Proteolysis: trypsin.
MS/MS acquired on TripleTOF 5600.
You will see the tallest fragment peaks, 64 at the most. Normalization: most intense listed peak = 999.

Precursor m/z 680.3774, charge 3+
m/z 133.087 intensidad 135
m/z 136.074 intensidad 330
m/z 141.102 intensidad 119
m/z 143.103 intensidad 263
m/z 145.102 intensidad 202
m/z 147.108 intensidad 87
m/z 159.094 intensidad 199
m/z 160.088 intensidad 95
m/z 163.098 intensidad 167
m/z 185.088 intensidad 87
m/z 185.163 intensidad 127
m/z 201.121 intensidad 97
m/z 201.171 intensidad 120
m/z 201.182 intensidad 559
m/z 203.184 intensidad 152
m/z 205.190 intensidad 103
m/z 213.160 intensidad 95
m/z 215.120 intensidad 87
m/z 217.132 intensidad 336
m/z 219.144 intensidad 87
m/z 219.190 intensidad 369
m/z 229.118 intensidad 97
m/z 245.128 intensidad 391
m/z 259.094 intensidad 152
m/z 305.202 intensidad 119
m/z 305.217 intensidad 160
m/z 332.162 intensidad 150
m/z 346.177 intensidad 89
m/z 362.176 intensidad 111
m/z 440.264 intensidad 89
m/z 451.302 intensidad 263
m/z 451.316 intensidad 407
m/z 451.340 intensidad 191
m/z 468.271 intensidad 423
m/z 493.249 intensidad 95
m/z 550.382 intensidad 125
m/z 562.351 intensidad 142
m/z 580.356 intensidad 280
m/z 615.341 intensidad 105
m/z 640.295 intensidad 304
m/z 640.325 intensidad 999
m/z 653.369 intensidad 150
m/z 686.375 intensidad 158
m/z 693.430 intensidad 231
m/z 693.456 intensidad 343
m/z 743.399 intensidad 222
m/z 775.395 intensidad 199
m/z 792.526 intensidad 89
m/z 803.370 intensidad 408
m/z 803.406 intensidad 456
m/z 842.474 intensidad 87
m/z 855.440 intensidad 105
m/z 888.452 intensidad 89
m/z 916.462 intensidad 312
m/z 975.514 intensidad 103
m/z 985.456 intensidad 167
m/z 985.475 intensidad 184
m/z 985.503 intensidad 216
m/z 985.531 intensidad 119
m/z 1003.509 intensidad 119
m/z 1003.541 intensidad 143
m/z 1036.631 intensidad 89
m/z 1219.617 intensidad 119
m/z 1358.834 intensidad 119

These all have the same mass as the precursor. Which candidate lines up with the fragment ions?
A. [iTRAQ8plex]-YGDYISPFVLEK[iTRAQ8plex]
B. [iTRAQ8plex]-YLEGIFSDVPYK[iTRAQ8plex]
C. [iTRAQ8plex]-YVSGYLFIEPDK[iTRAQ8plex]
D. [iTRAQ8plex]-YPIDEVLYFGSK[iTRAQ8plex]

(A)

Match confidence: near certain
Fragment matches:
imm Y 136.074
internal SPF 332.162
y1 451.316
b1 468.271
y2-H2O 562.351
y2 580.356
b3 640.325
y3 693.456
y4 792.526
b5 916.462
b6-H2O 985.503
b6 1003.509
y6 1036.631